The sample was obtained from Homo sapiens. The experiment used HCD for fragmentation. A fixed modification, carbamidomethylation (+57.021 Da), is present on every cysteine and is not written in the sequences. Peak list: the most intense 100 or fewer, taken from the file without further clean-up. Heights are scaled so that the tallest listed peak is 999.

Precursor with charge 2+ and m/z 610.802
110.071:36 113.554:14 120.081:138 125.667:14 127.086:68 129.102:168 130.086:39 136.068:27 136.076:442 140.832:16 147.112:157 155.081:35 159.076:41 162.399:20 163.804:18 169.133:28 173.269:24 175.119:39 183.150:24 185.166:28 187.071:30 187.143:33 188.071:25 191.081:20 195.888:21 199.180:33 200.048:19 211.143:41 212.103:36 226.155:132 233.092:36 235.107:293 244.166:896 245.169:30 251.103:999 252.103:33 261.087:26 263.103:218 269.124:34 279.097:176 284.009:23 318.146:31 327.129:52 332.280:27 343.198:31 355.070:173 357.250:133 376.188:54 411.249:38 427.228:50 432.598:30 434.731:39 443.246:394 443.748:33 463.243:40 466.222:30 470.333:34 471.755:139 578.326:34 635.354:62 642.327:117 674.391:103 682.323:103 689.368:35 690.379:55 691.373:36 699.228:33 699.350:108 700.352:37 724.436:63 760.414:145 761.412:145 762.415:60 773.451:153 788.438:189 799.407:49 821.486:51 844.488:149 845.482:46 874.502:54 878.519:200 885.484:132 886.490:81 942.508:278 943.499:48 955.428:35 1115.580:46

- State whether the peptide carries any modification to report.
  The answer is yes: oxidation on M7.

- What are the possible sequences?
  DYGPNGM(ox)LLPK
Confidence: 99%
Close rivals: none in contention

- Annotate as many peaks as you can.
  127.09 int. GP-CO, 129.10 y1-H2O, 130.09 y1-NH3, 136.08 immonium Y, 147.11 y1, 155.08 int. GP, 183.15 int. LP-CO, 211.14 int. LP, 212.10 int. PN, 226.16 y2-H2O, 244.17 y2, 245.17 y2 isotope, 251.10 a2, 252.10 a2 isotope, 261.09 b2-H2O, 269.12 int. GPN, 279.10 b2, 318.15 int. YGP, 357.25 y3, 411.25 y8-CH4SO^2+, 434.73 y8-NH3^2+, 443.25 y8^2+, 443.75 y8^2+ isotope, 463.24 y9-NH3^2+, 470.33 y4, 471.76 y9^2+, 642.33 int. PNGM(ox)LL, 674.39 y6, 724.44 y7-CH4SO, 788.44 y7, 821.49 y8-CH4SO, 885.48 y8, 886.49 y8 isotope, 942.51 y9

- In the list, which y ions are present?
  y1, y2, y3, y4, y6, y7, y8 and y9.

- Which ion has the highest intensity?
  For m/z 251.103, the assignment is a2: the first 2 residues (DY), charge 1+, minus CO.